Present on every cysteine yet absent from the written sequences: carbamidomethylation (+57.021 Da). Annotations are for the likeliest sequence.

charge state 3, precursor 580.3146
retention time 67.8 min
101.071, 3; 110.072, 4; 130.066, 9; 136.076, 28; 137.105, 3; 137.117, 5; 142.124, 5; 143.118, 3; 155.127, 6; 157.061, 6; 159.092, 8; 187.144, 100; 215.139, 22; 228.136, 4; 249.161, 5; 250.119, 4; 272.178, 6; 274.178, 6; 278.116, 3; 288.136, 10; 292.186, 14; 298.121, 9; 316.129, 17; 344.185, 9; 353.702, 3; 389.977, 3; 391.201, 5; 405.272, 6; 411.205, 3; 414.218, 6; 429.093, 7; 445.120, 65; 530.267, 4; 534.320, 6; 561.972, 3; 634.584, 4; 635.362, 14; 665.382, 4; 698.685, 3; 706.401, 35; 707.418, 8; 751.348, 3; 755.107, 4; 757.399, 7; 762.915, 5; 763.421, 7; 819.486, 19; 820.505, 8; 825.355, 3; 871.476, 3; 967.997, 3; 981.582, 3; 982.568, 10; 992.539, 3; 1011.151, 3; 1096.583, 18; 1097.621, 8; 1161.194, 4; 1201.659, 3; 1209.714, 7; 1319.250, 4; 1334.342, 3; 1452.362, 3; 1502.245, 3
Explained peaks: 155.127 is y1 +K[+8.0142], 292.186 is y2 +H, 405.272 is y3 +L, 534.320 is y4 +E, 635.362 is y5 +T, 706.401 is y6 +A, 353.702 is y6++, 819.486 is y7 +I, 982.568 is y8 +Y, 1096.583 is y9 +N, 762.915 is y12++ +EWL, 215.139 is b2 +TI, 344.185 is b3 +E, 530.267 is b4 +W, 757.399 is b6 +LN, 137.117 is y1-H2O, 274.178 is y2-H2O, 187.144 is a2, 228.136 is internal LN, 250.119 is internal NY-CO, 278.116 is internal NY, 288.136 is internal EW-CO, 298.121 is internal EW-H2O, 316.129 is internal EW, 391.201 is internal LNY, 414.218 is internal WLN, 110.072 is Imm-H, 136.076 is Imm-Y, 159.092 is Imm-W, 763.421 is y12++ M+1
First choice: TIEWLNYIATELHK[+8.0142] [almost certain, 99%]
PTMs: a heavy SILAC label on K14; Chemical formula: C75[13C]6H123N17[15N]2O23; Calculated mass: 1737.9181 Da; Precursor mass error: +2.2 ppm; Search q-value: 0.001; From protein: Glutathione S-transferase GstA (gstA, P0A9D3); Position in protein: 94-107; Species: Escherichia coli

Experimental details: The sample under study is from Escherichia coli. The digestion used trypsin. Mass spectrometer: LTQ Orbitrap Elite. Fragmentation method: HCD.